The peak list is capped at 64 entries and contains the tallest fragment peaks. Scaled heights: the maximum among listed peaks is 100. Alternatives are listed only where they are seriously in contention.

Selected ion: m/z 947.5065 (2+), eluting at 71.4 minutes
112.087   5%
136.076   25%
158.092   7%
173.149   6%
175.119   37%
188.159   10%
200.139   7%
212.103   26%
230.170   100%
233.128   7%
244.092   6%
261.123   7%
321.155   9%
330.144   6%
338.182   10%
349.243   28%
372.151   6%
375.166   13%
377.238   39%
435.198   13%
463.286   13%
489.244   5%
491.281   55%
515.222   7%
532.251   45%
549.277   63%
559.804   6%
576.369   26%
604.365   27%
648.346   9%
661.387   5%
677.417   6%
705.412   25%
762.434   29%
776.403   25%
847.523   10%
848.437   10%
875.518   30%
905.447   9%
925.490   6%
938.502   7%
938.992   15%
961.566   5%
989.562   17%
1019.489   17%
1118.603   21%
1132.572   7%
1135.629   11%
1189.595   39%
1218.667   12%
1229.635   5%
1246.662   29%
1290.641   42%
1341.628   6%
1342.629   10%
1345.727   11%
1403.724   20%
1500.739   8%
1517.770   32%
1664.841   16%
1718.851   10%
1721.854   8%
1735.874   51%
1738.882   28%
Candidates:
- [+229.1629]-FNLTGLNEQVPNYR - 99%
Formula: C82[13C]4H133N22[15N]O25 | Calculated monoisotopic mass: 1892.9948 Da | Intensity explained: 82% | Bond coverage: 12 of 13 | Stretches of unproven order: P11-N12
Ions assigned: imm R-NH3 = 112.09; imm Y = 136.08; y(1)-NH3 = 158.09; y(1) = 175.12; int PN = 212.10; whole tag = 230.17; int NE = 244.09; y(2)-NH3 = 321.16; y(2) = 338.18; a(1) = 349.24; int NEQ = 372.15; int PNY = 375.17; b(1) = 377.24; y(3)-NH3 = 435.20; a(2) = 463.29; b(2) = 491.28; y(4)-NH3 = 532.25; y(4) = 549.28; a(3) = 576.37; b(3) = 604.37; y(5) = 648.35; a(4) = 677.42; b(4) = 705.41; b(5) = 762.43; y(6) = 776.40; a(6) = 847.52; b(6) = 875.52; y(7) = 905.45; parent-H2O++ = 938.50; parent-NH3++ = 938.99; a(7) = 961.57; b(7) = 989.56; y(8) = 1019.49; b(8) = 1118.60; y(9) = 1132.57; y(10) = 1189.60; a(9) = 1218.67; b(9)-NH3 = 1229.64; b(9) = 1246.66; y(11) = 1290.64; b(10) = 1345.73; y(12) = 1403.72; y(13)-NH3 = 1500.74; y(13) = 1517.77

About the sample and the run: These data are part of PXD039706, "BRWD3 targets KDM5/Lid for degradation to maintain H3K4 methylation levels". The sample was sourced from Drosophila melanogaster. Sample conditions: material: embryos; time: 18-24 h after egg laying; extract: anti-HA immunoprecipitation; mixed conditions: BRWD3-HA IP and Oregon-R control IP, 3 replicates each. The enzyme used for digestion was trypsin. Instrument used: Orbitrap Fusion. Fragmentation used: HCD.